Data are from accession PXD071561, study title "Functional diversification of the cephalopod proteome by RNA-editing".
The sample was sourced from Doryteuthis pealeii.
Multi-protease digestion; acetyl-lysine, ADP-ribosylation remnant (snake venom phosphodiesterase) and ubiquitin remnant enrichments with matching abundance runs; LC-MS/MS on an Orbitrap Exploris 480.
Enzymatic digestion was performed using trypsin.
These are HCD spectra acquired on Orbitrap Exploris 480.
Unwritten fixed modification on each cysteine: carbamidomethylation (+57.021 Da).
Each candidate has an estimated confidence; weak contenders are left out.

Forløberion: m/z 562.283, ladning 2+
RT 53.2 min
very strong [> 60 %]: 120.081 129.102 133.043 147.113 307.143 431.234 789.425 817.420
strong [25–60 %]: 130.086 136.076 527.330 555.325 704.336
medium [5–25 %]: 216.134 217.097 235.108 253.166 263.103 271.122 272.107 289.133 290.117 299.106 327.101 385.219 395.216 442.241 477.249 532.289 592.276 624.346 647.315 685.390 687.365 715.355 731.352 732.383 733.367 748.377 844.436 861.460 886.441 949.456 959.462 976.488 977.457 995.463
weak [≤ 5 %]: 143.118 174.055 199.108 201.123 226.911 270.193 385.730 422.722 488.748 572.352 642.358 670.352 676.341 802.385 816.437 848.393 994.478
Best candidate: FDIRDGICK
Estimated confidence: 99%
Other possibilities: n/a
Modifications: only the fixed ones | Elemental formula: C48H78N14O15S | Monoisotopic mass: 1122.5492 Da | Measured neutral mass: 1122.551 Da | Cleavage: one end was not made by the enzyme
Marked peaks: 147.11 y1 | 307.14 y2 | 477.25 y4 | 592.28 y5 | 748.38 y6 | 861.46 y7 | 431.23 y7++ | 976.49 y8 | 488.75 y8++ | 263.10 b2 | 532.29 b4 | 647.32 b5 | 704.34 b6 | 817.42 b7 | 977.46 b8 | 129.10 y1-H2O | 130.09 y1-NH3 | 289.13 y2-H2O | 290.12 y2-NH3 | 731.35 y6-NH3 | 844.44 y7-NH3 | 422.72 y7-NH3++ | 959.46 y8-NH3 | 235.11 a2 | 676.34 a6 | 789.43 a7 | 949.46 a8 | 270.19 int(IR) | 385.22 int(DIR) | 442.24 int(IRDG) | 120.08 F immonium | 133.04 C(cam) immonium